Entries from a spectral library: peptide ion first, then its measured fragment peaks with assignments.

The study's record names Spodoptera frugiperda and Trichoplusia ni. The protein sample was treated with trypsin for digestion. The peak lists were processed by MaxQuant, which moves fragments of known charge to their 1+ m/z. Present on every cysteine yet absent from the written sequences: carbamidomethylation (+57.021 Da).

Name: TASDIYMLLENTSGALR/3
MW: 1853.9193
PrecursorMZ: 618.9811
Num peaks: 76
120.081 2
124.452 1
130.085 2
136.075 8 immonium Y
136.559 1
145.097 32 a2
155.118 7
173.093 21 b2
175.119 12 y1
178.211 8
183.150 2
199.181 3
201.123 2
211.145 3
215.139 4 internal LE-CO
216.098 7 internal NT
217.136 3 internal ML-CO
226.083 4
242.150 2 internal GAL
243.134 7 internal LE
245.133 2 internal ML
249.129 2
249.160 3
267.118 3 internal YM-CO
271.177 2 y2-NH3
288.201 3 y2
295.111 11 internal YM
297.157 3
316.152 8 internal SDI
316.688 2
343.124 2
357.138 5 b4-H2O
359.244 2 y3
375.152 12 b4
387.186 3 internal ASDI
392.182 3 internal DIY
396.221 2
406.206 2
407.266 3
408.195 8 internal IYM
416.262 25 y4
460.240 7 a5
470.227 8 b5-H2O
479.219 8
485.291 2
488.233 11 b5
494.716 3
503.295 51 y5
511.255 3
576.266 4
604.342 33 y6
610.250 3
633.286 12 b6-H2O
644.294 2
651.298 15 b6
672.825 3
681.304 3
700.375 8 y7-H2O
701.361 15 y7-NH3
718.385 73 y7
723.335 4
764.325 18 b7-H2O
782.339 23 b7
829.419 20 y8-H2O
830.404 31 y8-NH3
847.428 100 y8
877.414 14 b8-H2O
895.432 8 b8
942.503 6 y9-H2O
943.499 14
960.514 45 y9
1055.590 8 y10-H2O
1056.576 7 y10-NH3
1073.592 15 y10
1116.519 11
1204.642 4 y11
Estimated confidence: firm, 99%

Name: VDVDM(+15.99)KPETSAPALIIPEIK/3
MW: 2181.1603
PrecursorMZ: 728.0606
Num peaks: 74
120.080 5
126.013 1
128.103 1
129.102 8 y1-H2O
130.086 1 y1-NH3
141.102 13 internal AP-CO
147.113 8 y1
157.133 6
169.084 2
169.097 27 internal AP
187.107 10 a2
194.631 1
199.107 2 internal PE-CO
199.180 2 internal LI-CO
212.139 2
215.103 20 b2
217.080 1
227.103 15 internal PE
227.176 3 internal LI
244.165 9
260.197 19 y2
263.070 6 internal DM(+15.99)
276.136 3 internal M(+15.99)K
282.181 18 internal PAL
284.120 1
310.137 2 internal PET-H2O
314.172 2 b3
328.150 3 internal PET
340.185 14 internal IPE
340.260 2 internal LII
362.137 3 internal VDM(+15.99)
367.271 10
379.161 2
391.164 3 internal DM(+15.99)K
395.266 17 internal PALI
429.197 2 b4
449.815 2
453.266 2
468.207 2
468.280 2 y4-H2O
477.166 3 internal DVDM(+15.99)
486.223 5 internal PETSA
486.293 100 y4
508.349 10 internal PALII
576.237 3 b5
577.228 2
581.269 2
585.262 2
595.275 2 b11²⁺
599.378 36 y5
614.319 6
678.360 2
697.336 2
704.332 5 b6
712.459 31 y6
761.348 2
825.548 40 y7
848.462 7
858.375 2
871.414 2
896.586 32 y8
949.510 6
955.543 7
975.433 2
993.634 89 y9
1064.660 3 y10
1078.552 2
1118.499 2 b10
1125.542 3 b11-CH4SO
1165.581 2
1171.546 8
1189.542 22 b11
1478.840 14 y14
1989.624 4
Estimated confidence: firm, 99%

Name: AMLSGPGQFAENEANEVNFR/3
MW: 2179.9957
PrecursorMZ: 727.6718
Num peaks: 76
120.081 40 immonium F
127.087 19
130.087 3
147.112 6
166.791 3
175.090 39 a2
175.119 6 y1
186.088 4 internal GQ
201.087 9 internal AE
201.123 5 internal LS
203.085 38 b2
215.140 3
216.098 6 internal EN-CO
222.714 3
226.082 12 internal EN-H2O
228.111 4
233.165 5
244.093 14 internal EN
249.124 6
259.092 4
262.140 12
283.141 19 internal PGQ
284.104 5
299.062 3
301.130 42
315.128 5 internal AEN
316.167 14 b3
322.188 5 y2
340.161 5 internal GPGQ
348.153 3 internal FAE
373.172 11
374.776 3
391.183 5
402.175 6
403.198 3 b4
409.181 3
421.434 4
436.231 26 y3
462.219 12
535.301 53 y4
544.456 4
556.253 3
575.303 11
612.265 3
664.343 32 y5
687.329 5
704.344 22
719.317 4
734.822 4
742.354 6 b8
744.334 4
761.356 13 y6-NH3
778.385 100 y6
789.356 5
831.390 4
832.407 4 y7-NH3
833.397 29
849.420 84 y7
861.398 5 y15²⁺
871.395 4
889.420 17 b9
906.880 12
960.464 11 b10
961.449 6 y8-NH3
978.472 29 y8
980.459 6
981.477 5
1075.500 5 y9-NH3
1092.511 48 y9
1169.488 4
1203.533 16 b12
1205.553 4
1221.555 36 y10
1292.590 26 y11
1439.644 13 y12
1440.665 4
Estimated confidence: firm, 99%

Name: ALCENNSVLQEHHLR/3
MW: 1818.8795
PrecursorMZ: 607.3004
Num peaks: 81
120.081 1
129.102 7
131.118 1
133.043 30 immonium C(cam)
136.076 1
143.890 1
147.112 9
157.134 68 a2
175.120 16 y1
175.306 2
178.235 10
185.129 19 b2
185.165 3 internal VL-CO
199.053 2
199.071 2
201.124 2
213.161 2 internal VL
216.134 9
225.043 3
229.093 3 internal NN
233.165 18
234.145 51
239.095 7
261.160 39
262.086 12 internal CE-CO
273.053 2
281.665 3 y4²⁺
288.202 13 y2
290.081 17 internal CE
295.108 2
298.115 2 internal NNS-H2O
316.126 2 internal NNS
329.219 8
345.158 8 b3
347.229 85
374.245 16
397.188 2
404.124 6 internal CEN
410.215 3 y6²⁺
425.263 26 y3
428.145 2
460.312 4
461.277 12
471.752 2
526.226 2
534.582 2
539.925 4
559.800 11
562.321 31 y4
570.165 3
578.318 3
589.373 9
605.196 2
691.361 32 y5
720.858 6
729.371 7 y12-H2O²⁺
744.362 4
755.873 2
800.872 3
801.869 6
802.401 6 y6-NH3
809.390 2 y13-H2O²⁺
819.417 74 y6
819.888 3
915.499 2
932.508 100 y7
942.484 3
1031.575 31 y8
1031.583 9
1101.587 2 y9-NH3
1118.601 19 y9
1212.514 2
1232.652 26 y10
1258.144 2
1329.671 11 y11-NH3
1346.695 49 y11
1458.721 12 y12-NH3
1475.737 55 y12
1618.748 43 y13-NH3
1635.768 92 y13
1678.258 2
Estimated confidence: firm, 99%